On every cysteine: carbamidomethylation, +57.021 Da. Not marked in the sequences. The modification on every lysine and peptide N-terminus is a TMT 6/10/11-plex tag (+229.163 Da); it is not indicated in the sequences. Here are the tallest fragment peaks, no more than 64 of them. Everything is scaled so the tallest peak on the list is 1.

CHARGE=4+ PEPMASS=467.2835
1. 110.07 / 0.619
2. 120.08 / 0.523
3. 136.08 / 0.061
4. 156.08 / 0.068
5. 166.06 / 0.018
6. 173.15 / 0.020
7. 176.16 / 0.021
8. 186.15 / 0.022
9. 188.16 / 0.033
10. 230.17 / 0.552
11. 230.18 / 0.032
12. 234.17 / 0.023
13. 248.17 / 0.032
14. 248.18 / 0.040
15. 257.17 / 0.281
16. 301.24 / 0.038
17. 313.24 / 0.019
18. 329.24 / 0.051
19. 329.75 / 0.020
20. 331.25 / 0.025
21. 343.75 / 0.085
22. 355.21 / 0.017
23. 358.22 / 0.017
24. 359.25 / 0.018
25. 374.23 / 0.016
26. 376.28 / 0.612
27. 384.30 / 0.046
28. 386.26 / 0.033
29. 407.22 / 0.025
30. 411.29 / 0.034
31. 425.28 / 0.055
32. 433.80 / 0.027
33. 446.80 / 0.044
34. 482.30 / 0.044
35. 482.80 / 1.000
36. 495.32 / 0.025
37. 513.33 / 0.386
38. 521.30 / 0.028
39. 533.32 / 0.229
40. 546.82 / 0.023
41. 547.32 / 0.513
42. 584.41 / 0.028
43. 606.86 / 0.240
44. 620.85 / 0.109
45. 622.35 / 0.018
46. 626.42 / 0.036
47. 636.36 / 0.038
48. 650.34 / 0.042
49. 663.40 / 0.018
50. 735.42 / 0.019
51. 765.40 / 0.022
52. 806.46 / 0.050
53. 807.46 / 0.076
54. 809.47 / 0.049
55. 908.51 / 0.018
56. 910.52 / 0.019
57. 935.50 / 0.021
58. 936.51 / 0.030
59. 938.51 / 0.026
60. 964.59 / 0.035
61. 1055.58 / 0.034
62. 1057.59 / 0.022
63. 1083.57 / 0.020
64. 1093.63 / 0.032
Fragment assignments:
110.07: imm(H)
120.08: imm(F)
136.08: imm(Y)
230.17: whole tag
257.17: y2 2+
301.24: a1
329.24: b1
343.75: b2 2+
359.25: y1-NH3
376.28: y1
425.28: b3 2+
482.80: b4 2+
495.32: y2-H2O
513.33: y2
547.32: b5 2+
620.85: b6 2+
626.42: y3
636.36: internal KYD
765.40: internal KYDE
964.59: b4
1093.63: b5
Leading candidate: VKYDEFIHK
ID confidence: 99%
Molecular formula: C80[13C]12H143N16[15N]3O21 | Monoisotopic mass: 1865.1020 Da | Bonds covered: 8 of 8 | Protein: Calmodulin-like protein 4 (CALML4, Q96GE6) | Protein positions: 180-188 | Organism: Homo sapiens | Neutral mass: 1865.105 Da | Order not shown by the fragments: none

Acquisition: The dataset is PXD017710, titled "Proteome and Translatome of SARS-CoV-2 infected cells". Sample from Homo sapiens. Sample conditions: run type: fraction series; material: cells; fraction: 6. Proteins were cut into peptides with trypsin. Fragment spectra were generated by HCD and measured on Q Exactive HF.